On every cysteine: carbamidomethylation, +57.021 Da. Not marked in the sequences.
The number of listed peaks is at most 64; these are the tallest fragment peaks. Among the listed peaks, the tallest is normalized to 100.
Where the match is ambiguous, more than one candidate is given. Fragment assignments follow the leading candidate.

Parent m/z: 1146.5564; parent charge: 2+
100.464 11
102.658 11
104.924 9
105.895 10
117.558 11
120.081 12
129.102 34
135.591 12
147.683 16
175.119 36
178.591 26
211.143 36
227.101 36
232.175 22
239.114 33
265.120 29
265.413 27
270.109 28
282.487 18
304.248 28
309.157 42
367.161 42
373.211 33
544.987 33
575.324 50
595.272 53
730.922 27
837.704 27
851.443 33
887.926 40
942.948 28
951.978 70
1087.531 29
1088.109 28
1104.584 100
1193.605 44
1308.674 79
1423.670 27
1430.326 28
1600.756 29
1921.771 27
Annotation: 575.324 -> y6, 851.443 -> y8 +FE, 1104.584 -> y11 +PGV, 1308.674 -> y13 +GF, 1423.670 -> y14 +D, 951.978 -> y19++, 129.102 -> y1-H2O, 942.948 -> y19-H2O++, 265.120 -> a2, 270.109 -> internal PGD, 367.161 -> internal PPGD, 595.272 -> internal PPGDLD, 120.081 -> immonium F
Proposed sequence: YEPPPGDLDGFPGVFEGAGSRK (0.90)
Modified residues: none
Chemical formula: C104H150N26O33
Intensity explained: 44%
Bonds covered: 6 of 21

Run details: Conditions of this sample: run type: standard. Frag. method: HCD. The sample consists of synthetic peptides.